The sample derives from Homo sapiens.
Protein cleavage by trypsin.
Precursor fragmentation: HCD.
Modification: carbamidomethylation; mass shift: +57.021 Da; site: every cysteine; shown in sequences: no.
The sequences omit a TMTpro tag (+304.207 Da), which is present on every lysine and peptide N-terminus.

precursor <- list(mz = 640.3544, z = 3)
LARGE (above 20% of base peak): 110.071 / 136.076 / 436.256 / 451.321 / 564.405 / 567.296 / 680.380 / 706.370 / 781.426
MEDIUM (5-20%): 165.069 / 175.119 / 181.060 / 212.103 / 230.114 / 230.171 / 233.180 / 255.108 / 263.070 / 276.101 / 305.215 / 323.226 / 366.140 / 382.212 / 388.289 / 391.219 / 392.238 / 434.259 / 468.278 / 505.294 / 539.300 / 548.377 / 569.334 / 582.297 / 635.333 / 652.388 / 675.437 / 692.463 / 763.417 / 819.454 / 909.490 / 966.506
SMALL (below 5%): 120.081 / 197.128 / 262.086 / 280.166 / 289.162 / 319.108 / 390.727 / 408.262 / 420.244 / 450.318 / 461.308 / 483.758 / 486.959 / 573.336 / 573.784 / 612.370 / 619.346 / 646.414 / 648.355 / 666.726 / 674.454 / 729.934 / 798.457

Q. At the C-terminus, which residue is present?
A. It is lysine (K).

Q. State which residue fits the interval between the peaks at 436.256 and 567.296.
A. Observed difference: 131.040. Matching residue: methionine (M). Residue mass: 131.040.

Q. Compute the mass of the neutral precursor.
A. It comes to 1918.041 Da, via (m/z − 1.00728) × 3.

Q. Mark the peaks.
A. [(451.321, "y1 +K"), (564.405, "y2 +L"), (692.463, "y3 +Q"), (436.256, "b1 +M"), (567.296, "b2 +M"), (680.380, "b3 +I"), (781.426, "b4 +T"), (909.490, "b5 +Q"), (966.506, "b6 +G"), (674.454, "y3-18"), (675.437, "y3-17"), (763.417, "b4-18"), (408.262, "a1"), (539.300, "a2"), (652.388, "a3"), (212.103, "int TQ-18"), (230.114, "int TQ"), (262.086, "int NM(ox)"), (276.101, "int M(ox)Q"), (319.108, "int GNM(ox)"), (305.215, "intact tag")]

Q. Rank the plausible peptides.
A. MMITQGNM(ox)QLK, 0.99

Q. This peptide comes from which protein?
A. LYR motif-containing protein 2 (LYRM2, Q9NU23), residues 67 to 77.

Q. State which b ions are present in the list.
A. b1, b2, b3, b4, b5 and b6.

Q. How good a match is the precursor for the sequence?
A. Compared with the calculated m/z (640.3518), the error amounts to +4.1 ppm.